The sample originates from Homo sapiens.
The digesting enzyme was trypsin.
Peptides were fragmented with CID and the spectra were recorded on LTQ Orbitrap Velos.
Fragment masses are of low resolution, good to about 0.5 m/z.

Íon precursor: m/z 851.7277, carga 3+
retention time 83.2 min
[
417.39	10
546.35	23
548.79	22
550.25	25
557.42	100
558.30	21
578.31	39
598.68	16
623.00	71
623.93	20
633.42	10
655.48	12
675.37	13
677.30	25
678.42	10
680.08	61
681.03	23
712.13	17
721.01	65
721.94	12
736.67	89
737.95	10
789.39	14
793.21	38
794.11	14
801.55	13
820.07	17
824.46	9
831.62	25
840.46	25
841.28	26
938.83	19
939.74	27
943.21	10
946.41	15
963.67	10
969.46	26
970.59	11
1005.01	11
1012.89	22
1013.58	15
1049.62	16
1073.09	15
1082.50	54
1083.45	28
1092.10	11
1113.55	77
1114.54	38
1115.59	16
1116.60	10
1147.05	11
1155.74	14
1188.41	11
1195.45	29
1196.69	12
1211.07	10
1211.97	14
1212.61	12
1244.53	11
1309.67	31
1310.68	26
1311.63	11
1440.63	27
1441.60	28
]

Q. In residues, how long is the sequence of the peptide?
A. Its length is 21 residues.

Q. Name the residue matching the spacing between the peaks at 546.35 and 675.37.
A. The spacing of 129.02 matches glutamate (E), whose residue mass is 129.04.

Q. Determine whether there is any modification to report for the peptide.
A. None.

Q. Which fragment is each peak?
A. 417.39 = y_3+; 546.35 = y_4+; 557.42 = y_9++; 623.00 = y_10++; 655.48 = b_11++; 675.37 = y_5+; 677.30 = b_6+; 678.42 = b_6+ iso1; 680.08 = y_11++; 721.01 = b_12++; 736.67 = y_12++; 789.39 = y_6+; 793.21 = y_13++; 840.46 = b_7+; 938.83 = y_15++; 969.46 = b_8+; 970.59 = b_8+ iso1; 1082.50 = b_9+; 1083.45 = b_9+ iso1; 1113.55 = y_9+; 1114.54 = y_9+ iso1; 1155.74 = y_19++; 1244.53 = y_10+; 1309.67 = b_11+; 1310.68 = b_11+ iso1; 1440.63 = b_12+; 1441.60 = b_12+ iso1

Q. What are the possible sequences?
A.
- DQQSAFYEILNMPNLNEEQRN	very strong

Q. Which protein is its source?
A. Immunoglobulin G-binding protein A (spa, P38507, Staphylococcus aureus), residues 103 to 123.